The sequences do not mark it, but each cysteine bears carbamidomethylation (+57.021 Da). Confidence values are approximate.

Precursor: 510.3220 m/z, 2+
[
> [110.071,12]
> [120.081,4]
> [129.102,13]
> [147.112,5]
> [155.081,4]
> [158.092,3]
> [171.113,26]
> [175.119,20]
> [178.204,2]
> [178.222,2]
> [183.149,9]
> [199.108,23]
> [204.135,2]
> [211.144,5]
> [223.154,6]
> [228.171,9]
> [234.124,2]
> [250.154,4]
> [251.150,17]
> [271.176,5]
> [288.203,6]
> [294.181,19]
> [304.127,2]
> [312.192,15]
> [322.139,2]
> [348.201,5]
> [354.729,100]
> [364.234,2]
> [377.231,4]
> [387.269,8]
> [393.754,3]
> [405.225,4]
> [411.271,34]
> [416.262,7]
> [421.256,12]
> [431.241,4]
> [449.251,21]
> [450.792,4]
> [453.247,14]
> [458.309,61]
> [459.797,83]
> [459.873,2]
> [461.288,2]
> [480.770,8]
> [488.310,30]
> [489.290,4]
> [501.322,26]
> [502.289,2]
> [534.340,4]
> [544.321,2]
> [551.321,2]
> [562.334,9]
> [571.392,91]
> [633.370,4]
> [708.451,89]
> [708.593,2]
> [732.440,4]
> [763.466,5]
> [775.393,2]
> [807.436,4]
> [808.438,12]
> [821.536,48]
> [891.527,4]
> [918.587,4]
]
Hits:
1. TPLHLAVLR - 0.99
Mods: none
Theoretical neutral mass: 1018.6287 Da
Error: +0.7 ppm
Explained intensity: 83%
Cleavages seen: 8 of 8
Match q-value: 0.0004
Neutral mass: 1018.629 Da
Assignments: 110.071 = imm. H | 158.092 = y1-NH3 | 171.113 = a2 | 175.119 = y1 | 183.149 = PL-CO internal | 199.108 = b2 | 211.144 = PL internal | 223.154 = LH-CO internal | 251.150 = LH internal | 271.176 = y2-NH3 | 288.203 = y2 | 294.181 = b3-H2O | 312.192 = b3 | 348.201 = PLH internal | 354.729 = y6 2+ | 364.234 = LHL internal | 387.269 = y3 | 411.271 = y7 2+ | 421.256 = a4 | 431.241 = b4-H2O | 449.251 = b4 | 458.309 = y4 | 459.797 = y8 2+ | 461.288 = PLHL internal | 501.322 = precursor-H2O 2+ | 534.340 = a5 | 544.321 = b5-H2O | 562.334 = b5 | 571.392 = y5 | 633.370 = b6 | 708.451 = y6 | 732.440 = b7 | 821.536 = y7 | 918.587 = y8

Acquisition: Run on Orbitrap Fusion ETD, fragmented with HCD. These are synthetic peptides, not a digest.